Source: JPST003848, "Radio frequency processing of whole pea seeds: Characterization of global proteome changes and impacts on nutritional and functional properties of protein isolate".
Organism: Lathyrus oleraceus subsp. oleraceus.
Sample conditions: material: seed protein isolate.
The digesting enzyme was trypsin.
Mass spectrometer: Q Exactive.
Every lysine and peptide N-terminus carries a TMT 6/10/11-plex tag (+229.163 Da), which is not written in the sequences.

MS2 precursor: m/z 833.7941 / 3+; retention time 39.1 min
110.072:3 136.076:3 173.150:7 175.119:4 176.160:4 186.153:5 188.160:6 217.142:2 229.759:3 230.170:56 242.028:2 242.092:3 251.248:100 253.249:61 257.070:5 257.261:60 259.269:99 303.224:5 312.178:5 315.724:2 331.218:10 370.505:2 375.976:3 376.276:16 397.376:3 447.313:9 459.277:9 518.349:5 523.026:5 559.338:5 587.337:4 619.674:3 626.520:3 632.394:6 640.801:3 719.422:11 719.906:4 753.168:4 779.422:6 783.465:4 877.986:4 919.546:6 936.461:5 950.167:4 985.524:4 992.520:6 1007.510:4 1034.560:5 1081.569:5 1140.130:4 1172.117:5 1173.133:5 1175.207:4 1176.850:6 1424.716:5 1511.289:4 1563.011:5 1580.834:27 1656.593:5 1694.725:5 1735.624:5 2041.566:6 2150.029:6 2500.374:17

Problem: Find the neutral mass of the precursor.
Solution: Using (m/z − 1.00728) × 3, the mass is 2498.360 Da.

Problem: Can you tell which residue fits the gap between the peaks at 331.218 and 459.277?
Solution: The interval measures 128.059 and matches glutamine (Q), residue mass 128.059.

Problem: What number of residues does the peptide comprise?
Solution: Length: 17 residues.

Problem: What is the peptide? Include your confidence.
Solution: TQQGYEATKDTVSNAAK 0.99

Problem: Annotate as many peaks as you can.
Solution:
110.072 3 unassigned
136.076 3 Y immonium
173.150 7 unassigned
175.119 4 unassigned
176.160 4 unassigned
186.153 5 unassigned
188.160 6 unassigned
217.142 2 unassigned
229.759 3 unassigned
230.170 56 whole tag
242.028 2 unassigned
242.092 3 unassigned
251.248 100 unassigned
253.249 61 unassigned
257.070 5 unassigned
257.261 60 unassigned
259.269 99 unassigned
303.224 5 a1
312.178 5 unassigned
315.724 2 unassigned
331.218 10 b1
370.505 2 unassigned
375.976 3 unassigned
376.276 16 y1
397.376 3 unassigned
447.313 9 y2
459.277 9 b2
518.349 5 y3
523.026 5 unassigned
559.338 5 a3
587.337 4 b3
619.674 3 unassigned
626.520 3 unassigned
632.394 6 y4
640.801 3 unassigned
719.422 11 y5
719.906 4 unassigned
753.168 4 unassigned
779.422 6 unassigned
783.465 4 unassigned
877.986 4 unassigned
919.546 6 y7
936.461 5 b6
950.167 4 unassigned
985.524 4 unassigned
992.520 6 unassigned
1007.510 4 b7
1034.560 5 y8
1081.569 5 unassigned
1140.130 4 unassigned
1172.117 5 unassigned
1173.133 5 unassigned
1175.207 4 unassigned
1176.850 6 unassigned
1424.716 5 unassigned
1511.289 4 unassigned
1563.011 5 unassigned
1580.834 27 b10
1656.593 5 unassigned
1694.725 5 unassigned
1735.624 5 unassigned
2041.566 6 unassigned
2150.029 6 unassigned
2500.374 17 unassigned

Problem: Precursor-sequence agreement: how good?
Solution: The theoretical m/z is 833.7934, which gives an error of +0.8 ppm.